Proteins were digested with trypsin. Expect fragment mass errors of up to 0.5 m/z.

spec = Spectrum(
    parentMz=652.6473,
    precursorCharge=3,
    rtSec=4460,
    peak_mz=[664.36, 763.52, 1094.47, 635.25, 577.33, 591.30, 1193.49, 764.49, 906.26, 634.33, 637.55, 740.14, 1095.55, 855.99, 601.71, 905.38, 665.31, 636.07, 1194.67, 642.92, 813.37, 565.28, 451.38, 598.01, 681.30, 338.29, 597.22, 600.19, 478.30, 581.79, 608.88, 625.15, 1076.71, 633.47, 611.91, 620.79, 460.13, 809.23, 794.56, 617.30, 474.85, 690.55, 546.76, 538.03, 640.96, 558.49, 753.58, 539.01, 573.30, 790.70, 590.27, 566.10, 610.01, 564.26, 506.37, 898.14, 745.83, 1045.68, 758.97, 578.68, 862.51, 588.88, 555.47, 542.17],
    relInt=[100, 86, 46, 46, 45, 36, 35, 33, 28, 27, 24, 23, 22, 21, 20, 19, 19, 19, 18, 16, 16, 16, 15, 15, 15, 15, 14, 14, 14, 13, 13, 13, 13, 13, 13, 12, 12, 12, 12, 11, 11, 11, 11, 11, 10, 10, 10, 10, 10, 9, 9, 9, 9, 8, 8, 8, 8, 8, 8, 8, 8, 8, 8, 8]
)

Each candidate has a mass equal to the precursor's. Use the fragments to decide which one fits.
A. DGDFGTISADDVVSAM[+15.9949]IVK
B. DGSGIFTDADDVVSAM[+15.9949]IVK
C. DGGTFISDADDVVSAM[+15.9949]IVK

Final answer: C, DGGTFISDADDVVSAM[+15.9949]IVK. For the b and y ions, the match counts are 8 for A, 9 for B and 12 for C.

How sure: confident, 99%
Marked peaks: 478.30 = b5+; 506.37 = y4+; 546.76 = y10++; 573.30 = b6-H2O+ or y11-H2O++; 577.33 = y5+; 591.30 = b6+; 597.22 = b12++; 664.36 = y6+; 665.31 = y6+ isotope; 681.30 = b14-H2O++; 690.55 = b14++; 740.14 = y14++; 763.52 = y7+; 764.49 = y7+ isotope; 813.37 = y15++; 855.99 = b17++; 862.51 = y8+; 905.38 = b18++; 1094.47 = b11+; 1095.55 = b11+ isotope; 1193.49 = b12+; 1194.67 = b12+ isotope